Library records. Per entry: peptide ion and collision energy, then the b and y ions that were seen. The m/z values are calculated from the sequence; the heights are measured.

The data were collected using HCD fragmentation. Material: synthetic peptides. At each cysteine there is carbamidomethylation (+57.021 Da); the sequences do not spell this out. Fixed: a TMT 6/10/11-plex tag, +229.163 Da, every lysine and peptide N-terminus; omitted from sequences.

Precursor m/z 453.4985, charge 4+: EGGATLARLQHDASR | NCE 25
527.281 = 10000 y(9)²⁺
583.823 = 8335 y(10)²⁺
613.856 = 7222 b(10)²⁺
544.293 = 6113 b(4)
634.347 = 4443 y(11)²⁺
423.234 = 3889 y(11)³⁺
448.215 = 3889 y(4)
473.256 = 3889 b(3)
333.188 = 3333 y(3)
645.341 = 3333 b(5)
493.602 = 2778 b(12)³⁺
293.141 = 1666 y(5)²⁺
389.551 = 1666 y(10)³⁺
455.260 = 1666 b(11)³⁺
491.762 = 1111 y(8)²⁺
585.274 = 1111 y(5)
175.119 = 555 y(1)
416.234 = 555 b(2)
549.827 = 555 b(9)²⁺

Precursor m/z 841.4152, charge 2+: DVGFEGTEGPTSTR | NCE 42
345.197 = 10000 b(1)
175.119 = 3101 y(1)
618.321 = 2700 y(6)
501.287 = 2500 b(3)
444.266 = 1600 b(2)
648.355 = 1300 b(4)
777.398 = 900 b(5)
276.167 = 800 y(2)
905.432 = 800 y(9)
363.199 = 700 y(3)
834.419 = 700 b(6)
561.299 = 500 y(5)
1337.633 = 500 y(13)
1064.510 = 400 b(8)
747.363 = 300 y(7)
935.467 = 300 b(7)
1121.531 = 300 b(9)
1238.565 = 300 y(12)
1034.475 = 200 y(10)
848.411 = 100 y(8)

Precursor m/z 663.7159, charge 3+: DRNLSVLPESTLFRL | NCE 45
408.232 = 10000 b(5)²⁺
962.531 = 5200 y(8)
457.766 = 4199 b(6)²⁺
514.309 = 3899 b(7)²⁺
736.435 = 3501 y(6)
308.174 = 2800 b(3)²⁺
815.457 = 2700 b(5)
345.197 = 2400 b(1)
251.153 = 2300 b(2)²⁺
865.478 = 2000 y(7)
914.526 = 1899 b(6)
435.271 = 1801 y(3)
627.356 = 1500 b(9)²⁺
364.716 = 1200 b(4)²⁺
501.298 = 1100 b(2)
1027.610 = 1000 b(7)
548.355 = 900 y(4)
288.203 = 800 y(2)
649.403 = 800 y(5)
670.872 = 600 b(10)²⁺
562.835 = 500 b(8)²⁺
615.341 = 500 b(3)
728.425 = 500 b(4)
851.472 = 500 b(13)²⁺
1075.615 = 500 y(9)
132.102 = 300 y(1)
1261.715 = 300 y(11)

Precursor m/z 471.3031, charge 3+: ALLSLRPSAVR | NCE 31
529.309 = 10000 y(5)
175.119 = 7500 y(1)
619.395 = 6899 b(10)²⁺
569.861 = 5601 b(9)²⁺
442.300 = 5298 b(6)²⁺
614.407 = 3501 b(4)
527.375 = 2600 b(3)
265.158 = 2400 y(5)²⁺
556.351 = 2300 y(10)²⁺
414.291 = 2200 b(2)
301.207 = 900 b(1)
432.257 = 900 y(4)
534.342 = 900 b(8)²⁺
727.492 = 900 b(5)
399.751 = 600 y(7)²⁺
499.809 = 500 y(9)²⁺
343.209 = 300 y(6)²⁺
345.224 = 300 y(3)
274.187 = 200 y(2)
443.267 = 100 y(8)²⁺
1138.715 = 100 b(9)

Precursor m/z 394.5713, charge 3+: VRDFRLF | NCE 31
582.340 = 10000 y(4)
300.687 = 8711 b(3)²⁺
435.271 = 6772 y(3)
166.086 = 5483 y(1)
697.367 = 3547 y(5)
329.239 = 3386 b(1)
243.174 = 2419 b(2)²⁺
374.221 = 1936 b(4)²⁺
279.170 = 1613 y(2)
600.367 = 1129 b(3)
747.435 = 968 b(4)
427.238 = 806 y(6)²⁺
452.272 = 806 b(5)²⁺
485.340 = 323 b(2)

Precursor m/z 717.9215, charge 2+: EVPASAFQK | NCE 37
359.213 = 10000 b(1)
458.281 = 5898 b(2)
977.562 = 4500 y(7)
376.276 = 2300 y(1)
504.334 = 1500 y(2)
651.403 = 1300 y(3)
809.472 = 900 y(5)
722.440 = 800 y(4)
1076.630 = 800 y(8)
626.371 = 600 b(4)
713.403 = 600 b(5)
784.440 = 600 b(6)
489.285 = 400 y(7)²⁺
880.509 = 400 y(6)
931.509 = 400 b(7)
555.334 = 300 b(3)
1059.567 = 300 b(8)
538.819 = 100 y(8)²⁺

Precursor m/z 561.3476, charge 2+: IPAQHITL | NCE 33
388.734 = 10000 b(5)²⁺
639.403 = 5698 b(4)
445.276 = 2000 b(6)²⁺
495.800 = 1400 b(7)²⁺
343.254 = 1200 b(1)
776.462 = 900 b(5)
511.344 = 600 b(3)
233.150 = 400 y(2)
483.293 = 200 y(4)
779.441 = 100 y(7)

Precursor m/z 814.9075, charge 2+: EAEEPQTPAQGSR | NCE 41
941.480 = 10000 y(9)
688.335 = 9902 b(4)
559.292 = 7500 b(3)
359.213 = 7100 b(1)
615.321 = 4199 y(6)
175.119 = 3501 y(1)
430.250 = 3501 b(2)
913.446 = 2600 b(6)
1270.602 = 2200 y(12)
1070.522 = 1899 y(10)
1014.494 = 1400 b(7)
319.172 = 1300 y(3)
716.369 = 1200 y(7)
785.388 = 1200 b(5)
447.231 = 700 y(4)
1199.565 = 700 y(11)
262.151 = 500 y(2)
844.427 = 500 y(8)
518.268 = 400 y(5)

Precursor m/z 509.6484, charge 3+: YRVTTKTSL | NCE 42
275.171 = 10000 b(2)²⁺
219.134 = 8813 y(2)
393.234 = 5762 b(1)
132.102 = 4746 y(1)
677.440 = 3899 y(4)
850.498 = 3052 b(5)
778.487 = 2712 y(5)
879.535 = 2034 y(6)
549.335 = 1864 b(2)
978.603 = 1526 y(7)
489.805 = 1356 y(7)²⁺
604.382 = 1356 b(6)²⁺
375.229 = 1017 b(4)²⁺
425.753 = 1017 b(5)²⁺
320.182 = 847 y(3)
389.747 = 847 y(5)²⁺
654.906 = 847 b(7)²⁺
324.705 = 508 b(3)²⁺
339.223 = 339 y(4)²⁺
749.451 = 339 b(4)
440.271 = 170 y(6)²⁺

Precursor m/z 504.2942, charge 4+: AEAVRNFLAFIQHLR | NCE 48
509.288 = 10000 b(7)²⁺
565.830 = 9702 b(8)²⁺
435.753 = 9253 b(6)²⁺
175.119 = 8804 y(1)
601.348 = 7910 b(9)²⁺
553.320 = 6567 y(4)
425.262 = 5820 y(3)
378.732 = 5225 b(5)²⁺
288.203 = 4478 y(2)
501.287 = 3730 b(3)
600.355 = 2537 b(4)
666.405 = 2537 y(5)
430.250 = 2388 b(2)
301.207 = 1343 b(1)
213.135 = 1194 y(3)²⁺
674.882 = 1045 b(10)²⁺
1017.568 = 746 b(7)
813.473 = 597 y(6)
884.510 = 448 y(7)
1201.689 = 448 b(9)
1130.652 = 298 b(8)

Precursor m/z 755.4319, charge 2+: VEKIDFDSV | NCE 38
522.329 = 10000 b(5)²⁺
653.376 = 6299 b(7)²⁺
329.239 = 1200 b(1)
458.281 = 1100 b(2)
464.815 = 800 b(4)²⁺
696.892 = 700 b(8)²⁺
595.863 = 600 b(6)²⁺
1181.625 = 400 y(8)
205.118 = 300 y(2)
1052.583 = 300 y(7)
815.539 = 200 b(3)
1043.650 = 100 b(5)

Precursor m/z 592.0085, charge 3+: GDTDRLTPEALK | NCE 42
376.276 = 10000 y(1)
560.397 = 7900 y(3)
786.492 = 7798 y(5)
402.219 = 7100 b(2)
618.293 = 7100 b(4)
387.701 = 5400 b(5)²⁺
489.360 = 4900 y(2)
607.814 = 4099 b(9)²⁺
578.866 = 3501 y(8)²⁺
689.440 = 3000 y(4)
686.904 = 2900 y(10)²⁺
503.266 = 2600 b(3)
393.750 = 1500 y(5)²⁺
643.333 = 1400 b(10)²⁺
887.540 = 1200 y(6)
287.192 = 1000 b(1)
494.767 = 1000 b(7)²⁺
1000.624 = 1000 y(7)
699.875 = 700 b(11)²⁺
444.243 = 600 b(6)²⁺
1214.621 = 600 b(9)
774.394 = 400 b(5)
543.293 = 300 b(8)²⁺
1285.659 = 300 b(10)
245.184 = 200 y(2)²⁺
744.417 = 200 y(11)²⁺
988.526 = 200 b(7)
1398.743 = 200 b(11)